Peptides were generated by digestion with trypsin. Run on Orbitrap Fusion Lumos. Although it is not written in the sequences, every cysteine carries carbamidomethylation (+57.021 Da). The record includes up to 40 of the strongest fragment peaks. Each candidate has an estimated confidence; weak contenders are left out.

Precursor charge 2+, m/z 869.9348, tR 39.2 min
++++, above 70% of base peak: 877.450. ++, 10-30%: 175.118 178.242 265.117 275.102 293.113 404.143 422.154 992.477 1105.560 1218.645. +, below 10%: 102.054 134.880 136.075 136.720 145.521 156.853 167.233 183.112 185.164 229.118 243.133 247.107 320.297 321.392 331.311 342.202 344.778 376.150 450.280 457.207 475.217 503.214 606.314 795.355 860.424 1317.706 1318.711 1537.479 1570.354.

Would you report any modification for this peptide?
Negative.

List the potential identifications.
EYEVLLDPNSEFKR (0.99)

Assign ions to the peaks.
102.054 (a1); 136.075 (immonium Y); 175.118 (y1); 229.118 (int. EV); 265.117 (a2); 275.102 (b2-H2O); 293.113 (b2); 342.202 (int. EVL); 404.143 (b3-H2O); 422.154 (b3); 450.280 (y3); 503.214 (b4-H2O); 860.424 (y7-NH3); 877.450 (y7); 992.477 (y8); 1105.560 (y9); 1218.645 (y10); 1317.706 (y11); 1318.711 (y11 13C)

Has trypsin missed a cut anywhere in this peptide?
Yes, 1: after K13.

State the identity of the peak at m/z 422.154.
The m/z 422.154 peak is b3, meaning the first 3 residues (EYE), charge 1+.

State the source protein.
TlpA family protein disulfide reductase (CTM46_02785, A0A1P8JI97), residues 106 to 119 (shared; other genes: 2).